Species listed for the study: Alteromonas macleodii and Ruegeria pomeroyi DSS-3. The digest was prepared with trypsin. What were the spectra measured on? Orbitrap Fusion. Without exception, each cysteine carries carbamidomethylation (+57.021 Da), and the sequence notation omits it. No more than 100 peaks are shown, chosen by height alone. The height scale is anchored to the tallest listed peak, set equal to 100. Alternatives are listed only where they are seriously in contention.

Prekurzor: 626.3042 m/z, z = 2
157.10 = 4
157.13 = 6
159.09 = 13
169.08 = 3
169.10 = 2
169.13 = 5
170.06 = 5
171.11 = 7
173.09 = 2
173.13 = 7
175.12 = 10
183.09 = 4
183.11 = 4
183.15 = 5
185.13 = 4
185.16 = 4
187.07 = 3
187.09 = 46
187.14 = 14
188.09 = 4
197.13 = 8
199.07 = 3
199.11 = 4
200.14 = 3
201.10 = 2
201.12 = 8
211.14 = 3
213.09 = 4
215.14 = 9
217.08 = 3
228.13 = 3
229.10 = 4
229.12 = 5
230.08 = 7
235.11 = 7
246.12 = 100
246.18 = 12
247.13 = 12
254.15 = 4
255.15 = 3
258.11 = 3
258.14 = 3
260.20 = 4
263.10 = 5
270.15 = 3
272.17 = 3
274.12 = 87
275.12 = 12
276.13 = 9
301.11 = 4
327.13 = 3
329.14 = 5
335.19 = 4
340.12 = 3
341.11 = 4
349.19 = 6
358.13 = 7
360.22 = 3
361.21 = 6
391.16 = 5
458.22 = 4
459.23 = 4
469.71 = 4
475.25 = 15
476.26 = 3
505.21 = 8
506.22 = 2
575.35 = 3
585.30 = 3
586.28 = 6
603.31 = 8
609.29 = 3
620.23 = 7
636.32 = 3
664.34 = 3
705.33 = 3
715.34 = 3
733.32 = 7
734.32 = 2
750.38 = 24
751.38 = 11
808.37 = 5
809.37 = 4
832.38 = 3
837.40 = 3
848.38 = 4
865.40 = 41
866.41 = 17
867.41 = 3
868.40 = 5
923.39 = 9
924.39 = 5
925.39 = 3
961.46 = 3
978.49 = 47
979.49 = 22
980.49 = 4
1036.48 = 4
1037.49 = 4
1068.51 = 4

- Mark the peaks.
  - y2 +VK, 246.18
- y3 +D, 361.21
- y4 +N, 475.25
- y5 +Q, 603.31
- y6 +F, 750.38
- y7 +D, 865.40
- y8 +L, 978.49
- b2 +SW, 274.12
- y4-NH3, 458.22
- y5-H2O, 585.30
- y5-NH3, 586.28
- y7-NH3, 848.38
- y8-NH3, 961.46
- a2, 246.12
- internal-LD-CO, 201.12
- internal-LD, 229.12
- internal-ND, 230.08
- internal-DF-CO, 235.11
- internal-DF, 263.10
- internal-FQ, 276.13
- internal-NDV, 329.14
- internal-QND, 358.13
- internal-DFQ, 391.16
- internal-DFQN, 505.21
- W immonium, 159.09
- a2+i, 247.13
- b2+i, 275.12
- y4+i, 476.26
- y6+i, 751.38
- y7+i, 866.41
- y7+2i, 867.41
- y8+i, 979.49
- y8+2i, 980.49

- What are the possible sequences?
  SWLDFQNDVK (near certain, 99%)

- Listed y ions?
  y2, y3, y4, y5, y6, y7 and y8.

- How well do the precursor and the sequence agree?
  The m/z should be 626.3039 in theory, so the error is +0.6 ppm.

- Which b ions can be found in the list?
  b2.